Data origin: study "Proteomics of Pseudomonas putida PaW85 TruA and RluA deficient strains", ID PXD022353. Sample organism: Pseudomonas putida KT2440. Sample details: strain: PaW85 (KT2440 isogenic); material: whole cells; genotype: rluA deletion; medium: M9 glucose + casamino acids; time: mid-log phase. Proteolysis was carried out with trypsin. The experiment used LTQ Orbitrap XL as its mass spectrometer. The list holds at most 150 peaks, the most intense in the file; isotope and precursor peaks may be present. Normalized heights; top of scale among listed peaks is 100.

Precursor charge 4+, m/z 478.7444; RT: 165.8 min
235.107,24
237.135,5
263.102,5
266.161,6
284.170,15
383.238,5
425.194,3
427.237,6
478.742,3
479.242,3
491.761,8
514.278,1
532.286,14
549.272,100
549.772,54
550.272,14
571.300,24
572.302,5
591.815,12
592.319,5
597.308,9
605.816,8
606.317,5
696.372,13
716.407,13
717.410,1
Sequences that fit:
1) RLFDLAHEDIMGMVHK [0.99]
Modified residues: none
Chemical formula: C84H134N24O23S2
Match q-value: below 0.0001
Protein match: Phenylalanine-4-hydroxylase (phhA, Q88EH3)
Neutral mass: 1910.948 Da
Ion assignments:
m/z 284.170: y2
m/z 383.238: y3
m/z 514.278: y4
m/z 571.300: y5
m/z 532.286: b4
m/z 716.407: b6
m/z 427.237: b7^2+
m/z 491.761: b8^2+
m/z 549.272: b9^2+
m/z 605.816: b10^2+
m/z 266.161: y2-H2O
m/z 478.742: precursor^4+
m/z 235.107: internal-FD-CO
m/z 237.135: internal-VH
m/z 263.102: internal-FD
m/z 425.194: internal-GMVH
m/z 549.772: b9^2+ iso1
m/z 550.272: b9^2+ iso2
m/z 572.302: y5 iso1
m/z 606.317: b10^2+ iso1
m/z 717.410: b6 iso1